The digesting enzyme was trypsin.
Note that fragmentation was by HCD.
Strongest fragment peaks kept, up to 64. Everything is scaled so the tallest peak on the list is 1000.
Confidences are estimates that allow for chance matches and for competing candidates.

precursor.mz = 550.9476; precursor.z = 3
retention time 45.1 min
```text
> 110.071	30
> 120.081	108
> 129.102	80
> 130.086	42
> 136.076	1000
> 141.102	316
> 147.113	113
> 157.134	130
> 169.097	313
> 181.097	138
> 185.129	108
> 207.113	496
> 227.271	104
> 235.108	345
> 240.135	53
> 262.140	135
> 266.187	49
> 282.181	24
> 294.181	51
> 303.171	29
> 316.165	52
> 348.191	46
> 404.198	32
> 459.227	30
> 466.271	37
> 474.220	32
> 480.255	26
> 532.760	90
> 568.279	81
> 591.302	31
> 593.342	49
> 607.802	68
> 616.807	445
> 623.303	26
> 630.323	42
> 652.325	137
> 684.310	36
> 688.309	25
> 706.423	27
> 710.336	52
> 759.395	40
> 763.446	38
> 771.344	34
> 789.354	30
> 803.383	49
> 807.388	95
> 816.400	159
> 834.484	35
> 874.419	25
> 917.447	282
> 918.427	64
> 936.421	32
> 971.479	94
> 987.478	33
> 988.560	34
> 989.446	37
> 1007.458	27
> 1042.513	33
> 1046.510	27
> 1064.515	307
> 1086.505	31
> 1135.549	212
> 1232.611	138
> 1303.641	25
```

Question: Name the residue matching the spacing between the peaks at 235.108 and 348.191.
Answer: The gap is 113.083, which matches leucine or isoleucine (L/I), residue mass 113.084.

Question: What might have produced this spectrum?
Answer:
1. YAIAPAFTWRPDDK: 99%

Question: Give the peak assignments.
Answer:
- 120.08: immonium F
- 129.10: y1-H2O
- 130.09: y1-NH3
- 136.08: immonium Y
- 141.10: internal AP-CO
- 147.11: y1
- 157.13: internal AI-CO
- 169.10: internal AP
- 185.13: internal AI
- 207.11: a2
- 235.11: b2
- 240.14: internal APA
- 262.14: y2
- 282.18: internal IAP
- 316.17: internal PAF
- 348.19: b3
- 459.23: y7++
- 474.22: y4
- 532.76: y8++
- 568.28: y9++
- 591.30: internal FTWR
- 607.80: y10-H2O++
- 616.81: y10++
- 630.32: y5
- 652.33: y11++
- 759.40: internal PAFTWR
- 816.40: y6
- 917.45: y7
- 1046.51: y8-H2O
- 1064.52: y8
- 1135.55: y9
- 1232.61: y10
- 1303.64: y11

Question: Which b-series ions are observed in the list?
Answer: b2 and b3.

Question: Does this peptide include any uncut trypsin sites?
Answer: No missed cleavages.